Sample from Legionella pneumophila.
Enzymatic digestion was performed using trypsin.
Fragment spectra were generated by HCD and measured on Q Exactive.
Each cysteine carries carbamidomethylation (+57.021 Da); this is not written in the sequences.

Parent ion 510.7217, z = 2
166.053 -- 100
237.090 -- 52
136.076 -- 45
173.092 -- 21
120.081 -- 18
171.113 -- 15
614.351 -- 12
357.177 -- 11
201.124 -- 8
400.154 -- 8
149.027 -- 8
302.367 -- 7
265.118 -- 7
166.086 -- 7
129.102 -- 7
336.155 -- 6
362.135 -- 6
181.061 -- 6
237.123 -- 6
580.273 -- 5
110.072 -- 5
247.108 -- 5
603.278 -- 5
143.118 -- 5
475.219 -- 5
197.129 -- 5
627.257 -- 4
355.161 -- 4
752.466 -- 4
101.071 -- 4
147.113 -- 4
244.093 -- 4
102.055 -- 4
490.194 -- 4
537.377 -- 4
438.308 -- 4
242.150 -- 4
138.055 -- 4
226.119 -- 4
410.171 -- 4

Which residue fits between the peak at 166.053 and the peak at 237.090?
For a gap of 71.037, the match is alanine (A), with residue mass 71.037.

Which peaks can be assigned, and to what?
166.053 (y1), 237.090 (y2), 400.154 (y3), 171.113 (b2), 242.150 (b3), 357.177 (b4), 102.055 (y1-CH4SO), 173.092 (y2-CH4SO), 336.155 (y3-CH4SO), 603.278 (b6-H2O), 143.118 (a2), 237.123 (internal-YT-CO), 244.093 (internal-GAD), 247.108 (internal-YT-H2O), 265.118 (internal-YT), 136.076 (imm. Y)

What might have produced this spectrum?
{"LGADYTYAM(ox)": "very strong"}